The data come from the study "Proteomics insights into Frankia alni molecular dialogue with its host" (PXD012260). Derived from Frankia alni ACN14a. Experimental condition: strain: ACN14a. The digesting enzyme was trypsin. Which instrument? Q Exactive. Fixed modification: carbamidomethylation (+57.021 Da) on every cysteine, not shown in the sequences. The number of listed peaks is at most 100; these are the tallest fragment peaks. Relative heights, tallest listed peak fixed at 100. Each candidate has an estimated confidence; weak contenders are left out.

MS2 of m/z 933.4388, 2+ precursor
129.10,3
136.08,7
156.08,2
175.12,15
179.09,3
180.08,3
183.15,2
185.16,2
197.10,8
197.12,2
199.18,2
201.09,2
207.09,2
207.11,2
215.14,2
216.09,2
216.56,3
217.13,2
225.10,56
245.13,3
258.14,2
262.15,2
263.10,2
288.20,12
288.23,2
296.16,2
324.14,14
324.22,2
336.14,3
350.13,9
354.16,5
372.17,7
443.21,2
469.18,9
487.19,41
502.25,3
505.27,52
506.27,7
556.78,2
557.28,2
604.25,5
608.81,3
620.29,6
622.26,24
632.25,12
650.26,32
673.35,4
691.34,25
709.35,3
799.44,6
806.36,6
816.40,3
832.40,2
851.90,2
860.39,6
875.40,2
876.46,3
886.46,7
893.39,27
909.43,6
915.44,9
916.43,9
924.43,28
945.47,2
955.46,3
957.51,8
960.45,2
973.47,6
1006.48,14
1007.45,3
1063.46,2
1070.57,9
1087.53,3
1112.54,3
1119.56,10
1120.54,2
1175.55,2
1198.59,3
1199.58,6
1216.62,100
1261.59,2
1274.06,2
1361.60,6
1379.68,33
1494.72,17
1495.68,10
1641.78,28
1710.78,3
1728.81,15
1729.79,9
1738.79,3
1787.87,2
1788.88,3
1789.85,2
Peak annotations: 136.08 = imm(Y), 175.12 = y_1, 197.10 = a_2, 207.09 = b_2-18, 225.10 = b_2, 245.13 = y_2-17, 262.15 = y_2, 263.10 = int(FD), 350.13 = int(SFD), 354.16 = b_3-18, 372.17 = b_3, 469.18 = b_4-18, 487.19 = b_4, 505.27 = y_5, 608.81 = y_12^2, 622.26 = a_5, 632.25 = b_5-18, 650.26 = b_5, 691.34 = y_7, 806.36 = y_8, 832.40 = a_7, 860.39 = b_7, 893.39 = y_9, 924.43 = precursor-18^2, 973.47 = b_8, 1006.48 = y_10, 1119.56 = y_11, 1175.55 = b_10, 1199.58 = y_12-17, 1216.62 = y_12, 1361.60 = b_12, 1379.68 = y_13, 1641.78 = y_15, 1728.81 = y_16
Top candidate: HSFDYPLLSDADGSVSR [very high, 99%]
Elemental formula: C81H120N22O29; Calculated mass: 1864.8592 Da; Precursor error: +2.1 ppm; Share of listed intensity explained: 72%; Protein match: thioredoxin-dependent peroxiredoxin (bcp, Q0RHE5); Protein's organism: Frankia alni; Observed mass: 1864.863 Da